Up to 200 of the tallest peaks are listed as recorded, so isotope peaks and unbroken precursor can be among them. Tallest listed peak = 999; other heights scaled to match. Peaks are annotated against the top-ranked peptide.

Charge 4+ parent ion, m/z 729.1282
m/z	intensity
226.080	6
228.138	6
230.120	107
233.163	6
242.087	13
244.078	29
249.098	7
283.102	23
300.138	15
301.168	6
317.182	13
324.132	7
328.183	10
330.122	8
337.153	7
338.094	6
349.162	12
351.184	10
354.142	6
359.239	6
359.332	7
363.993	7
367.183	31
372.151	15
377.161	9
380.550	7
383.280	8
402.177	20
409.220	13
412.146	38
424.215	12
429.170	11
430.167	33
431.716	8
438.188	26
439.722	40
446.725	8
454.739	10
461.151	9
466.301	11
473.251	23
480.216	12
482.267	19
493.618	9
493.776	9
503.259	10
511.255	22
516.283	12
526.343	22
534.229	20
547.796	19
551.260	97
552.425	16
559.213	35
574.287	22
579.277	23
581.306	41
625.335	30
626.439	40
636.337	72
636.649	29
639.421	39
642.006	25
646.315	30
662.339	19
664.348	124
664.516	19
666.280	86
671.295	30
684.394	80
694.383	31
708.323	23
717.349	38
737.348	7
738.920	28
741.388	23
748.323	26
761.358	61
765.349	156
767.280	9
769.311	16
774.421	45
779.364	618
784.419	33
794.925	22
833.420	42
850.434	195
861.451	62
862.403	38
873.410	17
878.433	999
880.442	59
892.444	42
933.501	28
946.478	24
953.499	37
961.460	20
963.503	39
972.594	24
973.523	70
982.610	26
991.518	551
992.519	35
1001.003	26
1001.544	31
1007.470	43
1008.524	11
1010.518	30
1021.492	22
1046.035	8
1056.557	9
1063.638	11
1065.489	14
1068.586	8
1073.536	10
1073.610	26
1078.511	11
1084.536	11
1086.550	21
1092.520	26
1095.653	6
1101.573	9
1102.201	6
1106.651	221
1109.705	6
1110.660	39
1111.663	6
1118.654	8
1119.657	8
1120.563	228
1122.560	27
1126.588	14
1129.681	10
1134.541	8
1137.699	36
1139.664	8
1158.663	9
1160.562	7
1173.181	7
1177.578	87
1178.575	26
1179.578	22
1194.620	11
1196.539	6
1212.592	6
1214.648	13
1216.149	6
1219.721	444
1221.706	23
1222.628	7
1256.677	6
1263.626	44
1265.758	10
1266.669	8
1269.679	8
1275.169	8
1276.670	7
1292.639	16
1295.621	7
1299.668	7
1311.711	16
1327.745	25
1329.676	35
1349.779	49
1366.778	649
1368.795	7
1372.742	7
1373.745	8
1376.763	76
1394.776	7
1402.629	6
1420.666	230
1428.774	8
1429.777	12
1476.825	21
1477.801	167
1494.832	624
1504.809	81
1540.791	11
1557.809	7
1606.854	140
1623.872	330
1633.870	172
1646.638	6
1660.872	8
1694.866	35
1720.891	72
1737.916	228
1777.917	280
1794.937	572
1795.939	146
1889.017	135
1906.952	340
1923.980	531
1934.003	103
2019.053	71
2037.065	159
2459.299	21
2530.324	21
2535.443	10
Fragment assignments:
- 1106.651: y9
- 1219.721: y10
- 1366.778: y11
- 2459.299: y25
- 1329.676: y28²⁺
- 625.335: b8
- 1021.492: b14
- 1078.511: b15
- 1177.578: b26²⁺
- 1349.779: y11-NH3
- 1720.891: y15-H2O
- 861.451: y15-NH3²⁺
- 664.348: b9-H2O
Best hit: [Acetyl]-AAAAAGLGGGGAGPGPEAGDFLARYRLVSNK
Reliability: 0.90
Other contenders: none
Formula: C127H201N39O40
Theoretical neutral mass: 2912.4893 Da
Error: -1.9 ppm
Share of listed intensity explained: 15%
Bonds covered: 9 of 30
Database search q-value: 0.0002
From protein: 40-kDa huntingtin-associated protein (F8A1, P23610)
Location: 2-32
Species: Homo sapiens
Residues whose order the peaks leave open: A1-A3, A4-G6, L7-G8, G9-P14, P16-D20, A23-R26, L27-K31

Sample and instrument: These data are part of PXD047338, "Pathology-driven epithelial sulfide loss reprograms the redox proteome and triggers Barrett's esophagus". Biological source: Homo sapiens. Sample details: material: esophageal biopsy. Enzyme: trypsin. Instrument used: timsTOF Pro 2.